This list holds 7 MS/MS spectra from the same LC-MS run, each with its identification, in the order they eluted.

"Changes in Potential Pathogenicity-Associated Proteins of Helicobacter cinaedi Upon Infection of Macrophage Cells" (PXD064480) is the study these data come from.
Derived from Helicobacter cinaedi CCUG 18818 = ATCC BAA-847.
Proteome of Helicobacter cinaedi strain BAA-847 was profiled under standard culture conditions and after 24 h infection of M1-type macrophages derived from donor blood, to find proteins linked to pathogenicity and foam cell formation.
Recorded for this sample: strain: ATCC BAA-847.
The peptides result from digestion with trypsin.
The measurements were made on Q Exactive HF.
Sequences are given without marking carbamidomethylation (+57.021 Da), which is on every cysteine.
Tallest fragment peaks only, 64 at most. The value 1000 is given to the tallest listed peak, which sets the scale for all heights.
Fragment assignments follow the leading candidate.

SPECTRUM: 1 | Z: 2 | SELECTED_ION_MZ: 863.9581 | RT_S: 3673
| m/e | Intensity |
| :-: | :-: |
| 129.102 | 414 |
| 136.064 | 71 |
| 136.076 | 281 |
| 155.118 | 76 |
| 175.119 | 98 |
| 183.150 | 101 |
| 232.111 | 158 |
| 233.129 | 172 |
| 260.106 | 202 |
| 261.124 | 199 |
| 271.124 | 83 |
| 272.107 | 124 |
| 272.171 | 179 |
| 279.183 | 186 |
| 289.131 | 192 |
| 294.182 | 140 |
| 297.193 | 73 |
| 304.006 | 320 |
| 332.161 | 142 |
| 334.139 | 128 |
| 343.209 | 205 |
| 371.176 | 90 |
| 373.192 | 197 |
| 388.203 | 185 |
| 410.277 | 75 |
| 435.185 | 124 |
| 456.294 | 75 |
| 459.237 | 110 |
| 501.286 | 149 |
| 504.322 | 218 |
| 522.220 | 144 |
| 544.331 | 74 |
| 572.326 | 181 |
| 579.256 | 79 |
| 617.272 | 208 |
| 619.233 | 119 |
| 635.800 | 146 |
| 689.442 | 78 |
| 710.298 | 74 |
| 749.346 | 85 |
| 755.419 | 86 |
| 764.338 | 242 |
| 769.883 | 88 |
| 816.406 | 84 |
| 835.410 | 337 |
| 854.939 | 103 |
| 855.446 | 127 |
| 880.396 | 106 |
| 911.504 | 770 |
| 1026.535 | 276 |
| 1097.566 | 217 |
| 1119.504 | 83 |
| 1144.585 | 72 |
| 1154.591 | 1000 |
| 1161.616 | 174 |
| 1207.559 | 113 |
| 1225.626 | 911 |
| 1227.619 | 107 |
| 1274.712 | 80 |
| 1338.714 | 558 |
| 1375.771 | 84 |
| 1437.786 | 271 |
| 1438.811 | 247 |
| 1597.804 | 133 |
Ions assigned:
175.12: y1 +R
272.17: y2 +P
343.21: y3 +A
456.29: y4 +I
755.42: y7 +NNA
911.50: y9 +GV
1026.54: y10 +D
1097.57: y11 +A
1154.59: y12 +G
1225.63: y13 +A
1338.71: y14 +L
1437.79: y15 +V
1597.80: y16 +C
289.13: b2 +KC
388.20: b3 +V
501.29: b4 +L
572.33: b5 +A
271.12: b2-H2O
272.11: b2-NH3
371.18: b3-NH3
544.33: a5
854.94: precursor-NH3²⁺
232.11: int. CV-CO
260.11: int. CV
373.19: int. CVL
855.45: precursor-NH3²⁺ 13C
Plausible peptides:
* KCVLAGADGVNNAIAPR with an M+1 precursor - 99%
Monoisotopic mass: 1724.8992 Da
Bond coverage: 13 of 16
Species: Helicobacter cinaedi
Precursor neutral mass: 1725.902 Da (M+1 peak)
Order taken from the database: G9-V10, N11-A13

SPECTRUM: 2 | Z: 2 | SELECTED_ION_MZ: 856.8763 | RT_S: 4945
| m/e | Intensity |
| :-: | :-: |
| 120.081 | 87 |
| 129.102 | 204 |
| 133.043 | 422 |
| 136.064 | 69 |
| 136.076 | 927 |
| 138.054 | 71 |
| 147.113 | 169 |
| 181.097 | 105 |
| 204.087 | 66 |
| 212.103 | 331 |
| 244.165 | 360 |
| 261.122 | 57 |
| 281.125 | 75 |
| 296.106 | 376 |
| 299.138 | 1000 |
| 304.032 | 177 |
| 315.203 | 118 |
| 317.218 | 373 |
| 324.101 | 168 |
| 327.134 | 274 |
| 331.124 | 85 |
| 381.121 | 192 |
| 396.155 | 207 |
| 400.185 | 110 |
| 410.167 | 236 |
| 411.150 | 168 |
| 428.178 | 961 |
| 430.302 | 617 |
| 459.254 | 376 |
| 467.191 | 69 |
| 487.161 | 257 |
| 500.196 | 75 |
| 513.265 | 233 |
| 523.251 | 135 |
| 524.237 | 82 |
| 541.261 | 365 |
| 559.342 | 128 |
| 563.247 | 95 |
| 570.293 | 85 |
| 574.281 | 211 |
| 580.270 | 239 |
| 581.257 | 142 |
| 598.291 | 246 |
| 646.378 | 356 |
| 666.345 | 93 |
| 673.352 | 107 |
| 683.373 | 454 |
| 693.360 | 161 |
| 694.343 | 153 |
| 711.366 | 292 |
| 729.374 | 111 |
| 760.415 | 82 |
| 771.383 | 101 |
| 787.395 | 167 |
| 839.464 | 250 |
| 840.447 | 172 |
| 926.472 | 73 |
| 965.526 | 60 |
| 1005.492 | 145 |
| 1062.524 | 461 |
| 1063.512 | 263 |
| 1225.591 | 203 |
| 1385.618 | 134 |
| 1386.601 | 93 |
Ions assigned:
147.11: y1 +K
244.17: y2 +P
315.20: y3 +A
459.25: y5 +GS
574.28: y6 +D
673.35: y7 +V
787.40: y8 +N
1005.49: y10 +FA
1062.52: y11 +G
1225.59: y12 +Y
1385.62: y13 +C
327.13: b2 +YY
487.16: b3 +C
129.10: y1-H2O
523.25: y11-NH3²⁺
299.14: a2
331.12: int. DGSA
381.12: int. CYG
400.19: int. ANVD
120.08: imm(F)
133.04: imm(C(cam))
136.08: imm(Y)
Plausible peptides:
* YYCYGFANVDGSAPK with an M+1 precursor - 99%
Monoisotopic mass: 1710.7348 Da
Bond coverage: 11 of 14
Precursor neutral mass: 1711.738 Da (M+1 peak)
Order taken from the database: F6-A7, G11-S12

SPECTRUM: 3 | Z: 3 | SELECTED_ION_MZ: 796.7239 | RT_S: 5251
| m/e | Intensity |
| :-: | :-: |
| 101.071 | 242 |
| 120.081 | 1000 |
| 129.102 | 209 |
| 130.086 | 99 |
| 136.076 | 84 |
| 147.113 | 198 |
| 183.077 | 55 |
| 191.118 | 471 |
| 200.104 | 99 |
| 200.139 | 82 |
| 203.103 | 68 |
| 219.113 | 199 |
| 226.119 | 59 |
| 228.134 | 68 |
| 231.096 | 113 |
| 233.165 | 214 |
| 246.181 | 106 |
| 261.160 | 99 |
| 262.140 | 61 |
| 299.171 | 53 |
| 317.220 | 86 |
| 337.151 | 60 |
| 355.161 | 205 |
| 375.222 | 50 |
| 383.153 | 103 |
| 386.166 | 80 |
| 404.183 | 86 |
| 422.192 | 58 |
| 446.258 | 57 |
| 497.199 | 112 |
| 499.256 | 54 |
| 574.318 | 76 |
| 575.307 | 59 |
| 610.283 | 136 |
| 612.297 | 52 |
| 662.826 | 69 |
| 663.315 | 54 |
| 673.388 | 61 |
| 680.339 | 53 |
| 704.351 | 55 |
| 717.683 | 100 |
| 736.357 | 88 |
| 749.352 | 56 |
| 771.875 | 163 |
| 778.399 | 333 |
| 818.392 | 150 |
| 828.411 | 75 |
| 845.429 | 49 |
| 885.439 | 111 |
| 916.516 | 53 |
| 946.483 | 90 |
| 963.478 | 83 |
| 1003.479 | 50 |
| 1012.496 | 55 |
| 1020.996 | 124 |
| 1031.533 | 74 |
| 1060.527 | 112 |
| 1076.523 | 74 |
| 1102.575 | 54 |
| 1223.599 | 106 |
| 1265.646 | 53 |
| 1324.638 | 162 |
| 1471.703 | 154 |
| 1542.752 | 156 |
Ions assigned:
147.11: y1 +K
246.18: y2 +V
317.22: y3 +A
446.26: y4 +E
575.31: y5 +E
704.35: y6 +E
818.39: y7 +N
946.48: y8 +K
1060.53: y9 +N
1223.60: y10 +Y
612.30: y10²⁺
1324.64: y11 +T
662.83: y11²⁺
1471.70: y12 +F
736.36: y12²⁺
1542.75: y13 +A
771.88: y13²⁺
828.41: y14²⁺ +I
885.44: y15²⁺ +N
963.48: y17²⁺ +GV
1021.00: y18²⁺ +N[Deamidated]
219.11: b2 +FA
845.43: b8
129.10: y1-H2O
130.09: y1-NH3
1012.50: y18-NH3²⁺
1076.52: y19-NH3²⁺
191.12: a2
200.10: int. AQ
200.14: int. NI-CO
228.13: int. NI
299.17: int. NIA
386.17: int. N[Deamidated]GVN
101.07: imm(Q)
120.08: imm(F)
136.08: imm(Y)
Plausible peptides:
* FAQN[Deamidated]GVNIAFTYNKNEEEAVK with an M+1 precursor - 90%
Monoisotopic mass: 2386.1441 Da
Bond coverage: 18 of 20
Species: Helicobacter cinaedi
Precursor neutral mass: 2387.150 Da (M+1 peak)
Order taken from the database: F1-A2, G5-V6

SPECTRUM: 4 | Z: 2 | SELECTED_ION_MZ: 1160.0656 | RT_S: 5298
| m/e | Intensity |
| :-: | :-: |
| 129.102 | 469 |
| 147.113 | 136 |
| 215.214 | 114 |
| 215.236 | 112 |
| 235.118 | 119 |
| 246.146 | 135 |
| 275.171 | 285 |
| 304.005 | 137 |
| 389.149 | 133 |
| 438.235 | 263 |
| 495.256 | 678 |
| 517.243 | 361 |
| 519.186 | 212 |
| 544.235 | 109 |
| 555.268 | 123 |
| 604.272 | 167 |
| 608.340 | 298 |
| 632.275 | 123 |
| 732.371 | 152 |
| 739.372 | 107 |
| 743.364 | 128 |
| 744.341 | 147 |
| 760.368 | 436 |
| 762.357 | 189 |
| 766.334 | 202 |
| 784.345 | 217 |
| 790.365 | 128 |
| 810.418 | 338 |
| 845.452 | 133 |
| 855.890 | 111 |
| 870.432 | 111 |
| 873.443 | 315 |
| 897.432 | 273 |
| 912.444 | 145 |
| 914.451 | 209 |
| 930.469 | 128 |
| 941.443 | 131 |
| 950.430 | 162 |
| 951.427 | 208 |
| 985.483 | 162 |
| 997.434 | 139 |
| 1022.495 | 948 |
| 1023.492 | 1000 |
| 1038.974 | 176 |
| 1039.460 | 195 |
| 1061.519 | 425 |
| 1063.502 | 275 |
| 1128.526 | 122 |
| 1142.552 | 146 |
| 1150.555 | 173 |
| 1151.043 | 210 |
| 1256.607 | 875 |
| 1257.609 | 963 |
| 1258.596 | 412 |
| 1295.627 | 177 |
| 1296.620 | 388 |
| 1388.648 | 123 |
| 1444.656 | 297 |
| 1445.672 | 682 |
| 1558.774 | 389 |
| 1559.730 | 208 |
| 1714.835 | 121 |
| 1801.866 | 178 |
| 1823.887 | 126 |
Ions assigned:
147.11: y1 +K
275.17: y3 +GA
438.24: y4 +Y
495.26: y5 +G
608.34: y6 +I
739.37: y7 +M
810.42: y8 +A
1022.50: y10 +PD
1256.61: y12 +PH
1444.66: y14 +GM
517.24: b4
604.27: b5 +S
760.37: b7 +GV
873.44: b8 +I
930.47: b9 +G
1061.52: b10 +M
1295.63: b12 +PH
129.10: y1-H2O
732.37: a7
845.45: a8
1150.56: precursor-NH3²⁺
389.15: int. LCD
1023.49: y10 13C
1257.61: y12 13C
1296.62: b12 13C
Plausible peptides:
* KLCDSGVIGMPHPDAMIGYGAK with an M+2 precursor - 99%
Monoisotopic mass: 2316.1065 Da
Bond coverage: 14 of 21
Precursor neutral mass: 2318.117 Da (M+2 peak)
Order taken from the database: K1-D4, G6-V7, P11-H12, P13-D14, G20-A21

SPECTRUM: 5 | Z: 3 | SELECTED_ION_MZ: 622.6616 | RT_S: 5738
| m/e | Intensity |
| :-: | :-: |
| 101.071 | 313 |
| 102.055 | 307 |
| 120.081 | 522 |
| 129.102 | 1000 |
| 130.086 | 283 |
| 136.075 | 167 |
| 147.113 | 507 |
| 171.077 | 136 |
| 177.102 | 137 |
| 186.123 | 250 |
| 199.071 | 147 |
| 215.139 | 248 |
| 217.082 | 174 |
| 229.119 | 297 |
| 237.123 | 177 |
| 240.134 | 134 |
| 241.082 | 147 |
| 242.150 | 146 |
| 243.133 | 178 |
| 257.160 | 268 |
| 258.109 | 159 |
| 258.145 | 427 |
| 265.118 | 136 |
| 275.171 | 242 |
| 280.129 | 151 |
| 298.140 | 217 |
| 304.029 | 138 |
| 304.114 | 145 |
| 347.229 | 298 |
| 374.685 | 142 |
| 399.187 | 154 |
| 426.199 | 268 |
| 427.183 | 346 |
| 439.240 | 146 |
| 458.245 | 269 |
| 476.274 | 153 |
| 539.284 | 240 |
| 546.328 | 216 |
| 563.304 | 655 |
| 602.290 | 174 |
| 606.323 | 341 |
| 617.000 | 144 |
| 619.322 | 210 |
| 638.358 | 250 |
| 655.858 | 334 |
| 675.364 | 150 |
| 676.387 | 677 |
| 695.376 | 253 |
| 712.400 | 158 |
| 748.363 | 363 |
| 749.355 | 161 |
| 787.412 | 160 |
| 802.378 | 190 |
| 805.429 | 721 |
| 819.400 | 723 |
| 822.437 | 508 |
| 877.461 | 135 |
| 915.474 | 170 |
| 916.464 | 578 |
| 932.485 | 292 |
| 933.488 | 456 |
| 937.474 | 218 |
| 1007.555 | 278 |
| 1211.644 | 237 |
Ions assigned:
147.11: y1 +K
347.23: y3 +SI
476.27: y4 +E
563.30: y5 +S
676.39: y6 +L
805.43: y7 +E
933.49: y8 +Q
619.32: b5
748.36: b6 +E
374.69: b6²⁺
819.40: b7 +A
932.49: b8 +L
129.10: y1-H2O
130.09: y1-NH3
916.46: y8-NH3
458.25: y8-H2O²⁺
602.29: b5-NH3
802.38: b7-NH3
199.07: int. SE-H2O
215.14: int. EL-CO
217.08: int. SE
242.15: int. LQ
243.13: int. EL
258.11: int. QE
304.11: int. SES
101.07: imm(Q)
102.06: imm(E)
120.08: imm(F)
Plausible peptides:
* KTFNQEALQELSESIK with an M+1 precursor - 99%
Monoisotopic mass: 1863.9578 Da
Bond coverage: 10 of 15
Species: Helicobacter cinaedi
Precursor neutral mass: 1864.963 Da (M+1 peak)
Order taken from the database: K1-Q5, S14-I15

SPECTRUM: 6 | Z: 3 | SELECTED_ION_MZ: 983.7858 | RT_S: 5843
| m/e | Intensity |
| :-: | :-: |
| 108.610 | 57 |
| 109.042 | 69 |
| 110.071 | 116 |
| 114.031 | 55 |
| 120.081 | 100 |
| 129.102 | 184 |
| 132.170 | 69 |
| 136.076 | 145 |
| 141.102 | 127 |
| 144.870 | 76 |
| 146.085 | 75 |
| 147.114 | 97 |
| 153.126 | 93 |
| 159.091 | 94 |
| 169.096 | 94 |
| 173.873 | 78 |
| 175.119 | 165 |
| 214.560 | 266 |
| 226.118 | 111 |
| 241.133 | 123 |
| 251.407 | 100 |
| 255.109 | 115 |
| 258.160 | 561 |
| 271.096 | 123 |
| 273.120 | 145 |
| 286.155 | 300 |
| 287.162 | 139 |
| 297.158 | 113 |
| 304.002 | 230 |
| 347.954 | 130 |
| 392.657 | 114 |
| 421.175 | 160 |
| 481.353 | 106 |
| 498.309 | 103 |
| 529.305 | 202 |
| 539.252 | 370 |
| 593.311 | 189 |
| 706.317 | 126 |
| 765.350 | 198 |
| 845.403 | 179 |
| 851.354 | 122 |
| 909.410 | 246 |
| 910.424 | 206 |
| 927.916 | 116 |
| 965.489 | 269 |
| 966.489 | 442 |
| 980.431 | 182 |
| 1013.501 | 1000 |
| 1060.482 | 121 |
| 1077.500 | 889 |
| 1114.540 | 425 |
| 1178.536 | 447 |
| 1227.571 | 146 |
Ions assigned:
175.12: y1 +R
593.31: y5
297.16: y5²⁺
765.35: y7 +GD
909.41: y9 +GS
980.43: y10 +A
1077.50: y11 +P
539.25: y11²⁺
1178.54: y12 +T
286.16: b2 +WV
706.32: b5 +YEQ
529.31: y5-CH4SO
1013.50: y11-CH4SO
1060.48: y11-NH3
1114.54: y12-CH4SO
258.16: a2
226.12: int. PAG
255.11: int. GNT-H2O
273.12: int. GNT
421.18: int. YEQ
136.08: imm(Y)
159.09: imm(W)
Plausible peptides:
* WVYEQYDSSVQGNTITPAGSGDASM[Oxidation]IR with an M+1 precursor - 90%
Monoisotopic mass: 2947.3294 Da
Bond coverage: 9 of 26
Species: Helicobacter cinaedi
Precursor neutral mass: 2948.336 Da (M+1 peak)
Order taken from the database: W1-V2, Y3-Q5, Y6-I15, G19-S20, G21-D22, A23-I26

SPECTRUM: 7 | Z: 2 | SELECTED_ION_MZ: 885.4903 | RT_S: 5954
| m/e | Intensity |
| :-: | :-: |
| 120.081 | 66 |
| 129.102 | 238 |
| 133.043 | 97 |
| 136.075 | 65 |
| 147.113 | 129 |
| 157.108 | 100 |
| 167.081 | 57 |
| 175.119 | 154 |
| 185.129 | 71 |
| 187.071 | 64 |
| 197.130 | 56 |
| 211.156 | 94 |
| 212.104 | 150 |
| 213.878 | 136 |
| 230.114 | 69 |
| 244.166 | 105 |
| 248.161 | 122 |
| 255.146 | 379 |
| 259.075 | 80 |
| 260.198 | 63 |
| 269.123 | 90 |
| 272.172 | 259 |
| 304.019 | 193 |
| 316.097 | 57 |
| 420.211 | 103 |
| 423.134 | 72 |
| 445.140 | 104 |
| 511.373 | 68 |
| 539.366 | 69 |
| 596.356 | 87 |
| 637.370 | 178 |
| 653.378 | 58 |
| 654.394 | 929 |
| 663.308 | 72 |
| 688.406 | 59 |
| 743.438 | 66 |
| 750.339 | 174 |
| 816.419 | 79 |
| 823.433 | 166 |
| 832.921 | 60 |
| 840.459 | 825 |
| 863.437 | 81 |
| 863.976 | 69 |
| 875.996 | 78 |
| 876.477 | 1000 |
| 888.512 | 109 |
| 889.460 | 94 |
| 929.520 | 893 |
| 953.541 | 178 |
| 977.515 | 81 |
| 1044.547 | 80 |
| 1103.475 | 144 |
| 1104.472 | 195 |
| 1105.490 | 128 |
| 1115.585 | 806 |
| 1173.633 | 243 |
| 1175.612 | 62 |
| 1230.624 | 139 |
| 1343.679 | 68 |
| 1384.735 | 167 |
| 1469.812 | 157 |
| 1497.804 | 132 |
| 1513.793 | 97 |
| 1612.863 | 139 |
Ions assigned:
175.12: y1 +R
272.17: y2 +P
596.36: y5 +PNI
653.38: y6 +G
929.52: y8 +IY
1044.55: y9 +D
1115.59: y10 +A
1230.62: y11 +D
1343.68: y12 +L
1513.79: y14 +GL
1612.86: y15 +V
539.37: b5
654.39: b6 +D
840.46: b8 +AD
953.54: b9 +I
1173.63: b11 +YG
1384.74: b13 +PN
1497.80: b14 +I
157.11: y1-H2O
255.15: y2-NH3
637.37: b6-NH3
823.43: b8-NH3
511.37: a5
1469.81: a14
876.48: precursor-NH3²⁺
187.07: int. DA
212.10: int. PN
269.12: int. GPN
136.08: imm(Y)
Plausible peptides:
* RVGLLDADIYGPNIPR with an M+1 precursor - 99%
Monoisotopic mass: 1767.9632 Da
Bond coverage: 13 of 15
Precursor neutral mass: 1768.966 Da (M+1 peak)
Order taken from the database: G3-L4, P12-N13